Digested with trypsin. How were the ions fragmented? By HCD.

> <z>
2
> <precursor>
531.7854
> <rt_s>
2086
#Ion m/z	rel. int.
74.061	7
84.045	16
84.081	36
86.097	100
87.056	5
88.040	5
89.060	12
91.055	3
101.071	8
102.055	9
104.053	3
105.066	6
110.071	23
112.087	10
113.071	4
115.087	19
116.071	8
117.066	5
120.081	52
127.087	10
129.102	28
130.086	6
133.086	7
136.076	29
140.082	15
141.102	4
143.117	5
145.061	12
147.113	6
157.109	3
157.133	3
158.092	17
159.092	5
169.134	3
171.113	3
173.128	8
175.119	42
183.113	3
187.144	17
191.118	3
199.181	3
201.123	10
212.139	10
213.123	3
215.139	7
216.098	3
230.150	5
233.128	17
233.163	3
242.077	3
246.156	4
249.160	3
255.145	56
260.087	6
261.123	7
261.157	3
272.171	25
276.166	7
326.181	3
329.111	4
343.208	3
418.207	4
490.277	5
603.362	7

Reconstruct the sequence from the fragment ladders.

The precursor is at m/z 531.7854, its charge is 2+, and its neutral mass is 1061.556 Da.

Stepping through the y ions from the C-terminus, beginning from water plus a proton (19.018):
y1 175.119: +156.101 = R
y2 272.171: +97.052 = P
y3 343.208: +71.037 = A
y4 490.277: +147.069 = F
y5 603.362: +113.085 = L/I
Gap between the last y ion and the whole peptide (MH+): 459.20 = a stretch that the mass alone does not identify

Start at 1.007 (a proton) and follow the b series from the N-terminus:
b2 145.061: +144.054 = a mass that would fit G + S
b3 260.087: +115.026 = D

Across the two ladders, b 260.087 to the complement of y 603.362: 200.12 = a mass that would fit L/I + S, or T + V

Together the steps give <144.054>D<200.12>LFAPR, with each open stretch written as its mass. I and L are not distinguished.

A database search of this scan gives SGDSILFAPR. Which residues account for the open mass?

SG weighs 144.053, for the gap of 144.054.
SI weighs 200.116, for the gap of 200.12.
Its calculated mass is 1061.551 Da, and the precursor gives 1061.556.

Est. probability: 0.90
What each peak is:
y1 175.119
y2 272.171
y3 343.208
y4 490.277
y5 603.362
b2 145.061
b3 260.087
y1-18 157.109
y1-17 158.092
y2-17 255.145
y3-17 326.181
b3-18 242.077
b4-18 329.111
a2 117.066
internal-SI-28 173.128
internal-SI-18 183.113
internal-SI 201.123
internal-LF-28 233.163
internal-LF 261.157
imm L/I 86.097
imm D 88.040
imm R-17 112.087
imm F 120.081